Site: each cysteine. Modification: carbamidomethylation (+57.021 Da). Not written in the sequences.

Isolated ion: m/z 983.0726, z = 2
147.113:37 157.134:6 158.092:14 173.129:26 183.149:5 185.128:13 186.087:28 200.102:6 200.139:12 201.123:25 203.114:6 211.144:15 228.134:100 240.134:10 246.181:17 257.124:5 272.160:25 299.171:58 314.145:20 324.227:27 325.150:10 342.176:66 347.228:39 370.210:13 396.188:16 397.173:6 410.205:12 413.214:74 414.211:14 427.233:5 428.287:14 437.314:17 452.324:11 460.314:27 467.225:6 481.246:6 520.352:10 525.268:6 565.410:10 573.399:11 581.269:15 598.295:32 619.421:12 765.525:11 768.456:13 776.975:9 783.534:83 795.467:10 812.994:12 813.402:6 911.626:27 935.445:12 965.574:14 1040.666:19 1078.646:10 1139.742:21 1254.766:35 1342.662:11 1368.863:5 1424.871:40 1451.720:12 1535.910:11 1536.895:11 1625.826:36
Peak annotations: y1+ 147.113; y2+ 246.181; y3+ 347.228; y4+ 460.314; y5+ 573.399; y7+ 783.534; y8+ 911.626; y9+ 1040.666; y10+ 1139.742; y11+ 1254.766; y13+ 1424.871; y14++ 776.975; b2+ 228.134; b3+ 342.176; b4+ 413.214; b6+ 598.295; y7-H2O+ 765.525; y14-NH3+ 1535.910; y14-NH3++ 768.456; b3-NH3+ 325.150; b4-NH3+ 396.188; b6-NH3+ 581.269; a2+ 200.139; internal NA-CO 158.092; internal TV-CO 173.129; internal PL-CO 183.149; internal NA 186.087; internal AQ 200.102; internal TV 201.123; internal PL 211.144; internal AQG 257.124; internal LNA 299.171; internal NAQ 314.145; internal PLI 324.227; internal AQGL 370.210; internal LNAQ 427.233; internal PLIL 437.314; internal KPLI 452.324
Candidates:
1. (+43.01)-ALNAQGLDVEKPLILTVK (very high, 99%)
PTMs: carbamylation on the N-terminus; Elemental formula: C88H153N23O27; Calculated mass: 1964.1306 Da; Matched intensity: 77%; Neutral mass: 1964.131 Da; Order not fixed by the main ion series: A1-L2, P12-L13

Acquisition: The material is from Homo sapiens. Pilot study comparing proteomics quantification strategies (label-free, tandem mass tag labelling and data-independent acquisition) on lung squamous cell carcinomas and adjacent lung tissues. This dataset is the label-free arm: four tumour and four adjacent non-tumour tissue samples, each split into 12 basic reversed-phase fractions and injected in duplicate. Conditions of this sample: material: lung tissue; clinical group: lung squamous cell carcinoma tumor; method: label-free LC-MS/MS, Q Exactive, basic reversed-phase fractionation; fraction: bRPLC fraction 04. The digestion used trypsin. The spectra were recorded with HCD fragmentation.